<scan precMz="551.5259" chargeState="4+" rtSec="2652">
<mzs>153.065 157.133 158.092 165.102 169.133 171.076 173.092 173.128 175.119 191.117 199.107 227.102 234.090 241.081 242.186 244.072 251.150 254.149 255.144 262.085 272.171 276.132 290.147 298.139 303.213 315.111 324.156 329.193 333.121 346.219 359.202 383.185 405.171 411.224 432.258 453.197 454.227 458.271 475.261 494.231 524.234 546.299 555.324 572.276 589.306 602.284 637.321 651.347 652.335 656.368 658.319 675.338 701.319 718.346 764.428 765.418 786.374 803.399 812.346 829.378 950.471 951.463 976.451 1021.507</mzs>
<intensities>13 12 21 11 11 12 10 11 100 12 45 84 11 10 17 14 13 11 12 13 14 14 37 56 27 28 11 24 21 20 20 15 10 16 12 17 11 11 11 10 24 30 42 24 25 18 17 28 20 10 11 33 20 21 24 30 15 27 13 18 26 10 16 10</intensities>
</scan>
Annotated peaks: no assignments
Proposed sequence: no peptide assigned
Measured neutral mass: 2202.074 Da

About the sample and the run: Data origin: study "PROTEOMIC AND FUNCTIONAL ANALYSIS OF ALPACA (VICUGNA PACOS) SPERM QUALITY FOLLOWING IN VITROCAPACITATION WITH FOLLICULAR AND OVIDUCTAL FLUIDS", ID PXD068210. The sample was prepared from Vicugna pacos. The study asks how follicular fluid and oviductal fluid from the peri-ovulatory female tract shape alpaca sperm capacitation. Pooled sperm were incubated in Fert-TALP alone or with 20% follicular or oviductal fluid, and sperm function and proteomes were compared. The fluids themselves were also profiled. The runs here are duplicate injections of pooled follicular fluid. Sample details: material: follicular fluid; time: preovulatory (7-9 mm follicles). The digestion used trypsin. Mass spectrometer Q Exactive, fragmentation HCD.